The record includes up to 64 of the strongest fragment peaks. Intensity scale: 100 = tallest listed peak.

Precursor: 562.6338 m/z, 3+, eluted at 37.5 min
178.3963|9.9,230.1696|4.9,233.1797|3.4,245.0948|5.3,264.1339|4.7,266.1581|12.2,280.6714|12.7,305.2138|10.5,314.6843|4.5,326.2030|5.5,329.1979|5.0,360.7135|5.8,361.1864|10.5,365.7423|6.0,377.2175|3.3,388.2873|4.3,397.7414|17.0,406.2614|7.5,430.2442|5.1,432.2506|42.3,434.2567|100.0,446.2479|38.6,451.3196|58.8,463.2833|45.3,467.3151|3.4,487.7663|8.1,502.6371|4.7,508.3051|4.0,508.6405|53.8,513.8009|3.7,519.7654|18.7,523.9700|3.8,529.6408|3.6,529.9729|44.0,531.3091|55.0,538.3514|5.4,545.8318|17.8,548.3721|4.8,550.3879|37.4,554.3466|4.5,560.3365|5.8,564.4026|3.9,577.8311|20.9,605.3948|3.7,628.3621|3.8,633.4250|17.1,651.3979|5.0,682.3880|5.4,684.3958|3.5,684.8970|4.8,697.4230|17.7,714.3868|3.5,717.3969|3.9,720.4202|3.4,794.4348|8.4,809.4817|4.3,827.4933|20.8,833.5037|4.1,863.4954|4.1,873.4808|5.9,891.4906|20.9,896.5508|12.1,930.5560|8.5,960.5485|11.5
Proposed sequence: [TMTpro]-EPPPS[Phospho]PM[Oxidation]VK[TMTpro]
ID confidence: confident
Theoretical neutral mass: 1684.8756 Da
Error: +2.3 ppm
Matched intensity: 54%
From protein: Arf-GAP with GTPase, ANK repeat and PH domain-containing protein 2 (AGAP2, Q99490)
Location: 823-831
Protein's organism: Homo sapiens
Assigned peaks: 434.2567 b1 | 451.3196 y1 | 531.3091 b2 | 529.9729 precursor-98(3+) | 432.2506 y5-98(2+) | 550.3879 y2 | 891.4906 b6-98 | 577.8311 y8-98(2+) | 697.4230 y3 | 633.4250 y3-64 | 397.7414 y4(2+) | 960.5485 y6-98 | 305.2138 whole tag | 794.4348 b5-98 | 406.2614 a1 | 365.7423 y4-64(2+) | 245.0948 internal PM[Oxidation] | 863.4954 y5-98 | 628.3621 b3

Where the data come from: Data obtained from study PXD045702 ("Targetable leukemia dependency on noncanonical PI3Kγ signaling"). Species of origin: Homo sapiens. Conditions of this sample: extract: phosphopeptide enrichment (Fe-NTA). For digestion, trypsin was used. Fragmentation: HCD; instrument: Orbitrap Fusion Lumos.